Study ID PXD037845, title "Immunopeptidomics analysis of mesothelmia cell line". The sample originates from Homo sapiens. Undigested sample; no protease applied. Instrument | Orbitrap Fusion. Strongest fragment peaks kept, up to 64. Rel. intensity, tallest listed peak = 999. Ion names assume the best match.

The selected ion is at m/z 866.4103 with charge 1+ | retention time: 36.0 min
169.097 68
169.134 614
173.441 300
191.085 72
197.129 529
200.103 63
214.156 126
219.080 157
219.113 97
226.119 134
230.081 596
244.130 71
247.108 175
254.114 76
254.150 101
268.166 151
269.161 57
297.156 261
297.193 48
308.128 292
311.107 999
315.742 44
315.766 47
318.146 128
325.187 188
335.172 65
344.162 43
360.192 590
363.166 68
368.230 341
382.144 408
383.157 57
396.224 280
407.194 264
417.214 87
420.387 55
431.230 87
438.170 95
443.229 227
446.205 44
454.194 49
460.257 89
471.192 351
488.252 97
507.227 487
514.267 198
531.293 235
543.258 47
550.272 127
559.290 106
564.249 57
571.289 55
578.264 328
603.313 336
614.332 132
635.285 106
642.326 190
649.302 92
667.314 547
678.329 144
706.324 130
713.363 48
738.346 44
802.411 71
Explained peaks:
m/z 308.128: y3
m/z 471.192: y4
m/z 667.314: y6
m/z 738.346: y7
m/z 200.103: b3
m/z 297.156: b4
m/z 396.224: b5
m/z 559.290: b6
m/z 706.324: b7
m/z 244.130: y3-64
m/z 407.194: y4-64
m/z 603.313: y6-64
m/z 642.326: b7-64
m/z 713.363: b8-64
m/z 269.161: a4
m/z 368.230: a5
m/z 531.293: a6
m/z 678.329: a7
m/z 802.411: precursor-64
Candidates, best first:
#1 AGAPVYM[Oxidation]AA [very strong]
Chemical formula: C38H59N9O12S | Calculated monoisotopic mass: 865.4004 Da | Error: +3.0 ppm | Intensity explained: 31% | Cleavages seen: 6 of 8 | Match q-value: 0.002